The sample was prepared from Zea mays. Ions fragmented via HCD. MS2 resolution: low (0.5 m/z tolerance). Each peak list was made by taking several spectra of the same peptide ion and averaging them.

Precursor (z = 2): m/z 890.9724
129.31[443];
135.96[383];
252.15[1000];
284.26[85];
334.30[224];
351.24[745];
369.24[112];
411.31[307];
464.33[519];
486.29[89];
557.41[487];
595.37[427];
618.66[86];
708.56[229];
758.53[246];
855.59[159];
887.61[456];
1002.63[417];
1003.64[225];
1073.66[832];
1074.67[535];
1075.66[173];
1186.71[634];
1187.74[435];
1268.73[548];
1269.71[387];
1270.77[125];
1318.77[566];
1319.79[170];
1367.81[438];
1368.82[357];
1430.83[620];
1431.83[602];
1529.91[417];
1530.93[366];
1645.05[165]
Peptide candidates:
#1 HNVLMIADEIQTGIAR 0.99
Modified residues: none
Theoretical neutral mass: 1779.9302 Da
Matched intensity: 64%
Cleavages seen: 8 of 15
Stretches of unproven order: H1-N2, I10-R16
Peak annotations: 252.15 b2, 1073.66 y10, 351.24 b3, 1186.71 y11, 1430.83 y13, 1431.83 y13 isotope, 1074.67 y10 isotope, 464.33 b4, 887.61 y8, 1187.74 y11 isotope, 595.37 b5, 1002.63 y9, 1529.91 y14, 1530.93 y14 isotope, 758.53 y7, 708.56 b6, 1003.64 y9 isotope, 334.30 b3-17